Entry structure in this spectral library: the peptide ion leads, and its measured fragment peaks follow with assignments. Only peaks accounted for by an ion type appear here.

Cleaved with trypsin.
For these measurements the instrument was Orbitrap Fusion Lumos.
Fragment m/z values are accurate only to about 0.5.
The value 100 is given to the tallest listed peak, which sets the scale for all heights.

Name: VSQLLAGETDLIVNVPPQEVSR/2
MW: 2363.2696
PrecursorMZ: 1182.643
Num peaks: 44
297.2 2 b3-H2O
315.3 4 b3
400.3 2 a4
428.4 6 b4
513.4 4 a5
523.4 2 b5-H2O
541.4 4 b5
595.5 2 b6-NH3
612.4 4 b6
715.5 6 y6
781.5 2 b8-NH3
794.5 2 y7-H2O
795.5 9 y7-NH3
798.5 4 b8
812.5 100 y7
881.6 2 b9-H2O
894.6 2 y8-NH3
911.6 11 y8
996.6 2 b10-H2O
1008.6 3 y9-NH3
1014.6 5 b10
1025.6 22 y9
1107.6 2 y10-NH3
1109.7 5 b11-H2O
1124.7 35 y10
1127.7 6 b11
1173.9 4 precursor-H2O^2
1222.7 4 b12-H2O
1237.8 17 y11
1240.7 3 b12
1339.8 2 b13
1350.8 14 y12
1465.9 12 y13
1534.9 2 b15-H2O
1548.8 2 y14-H2O
1552.9 5 b15
1566.9 20 y14
1678.0 2 y15-H2O
1696.0 7 y15
1734.9 3 y16-H2O
1753.0 38 y16
1806.1 3 y17-H2O
1824.0 31 y17
1937.1 10 y18
Reliability: 99%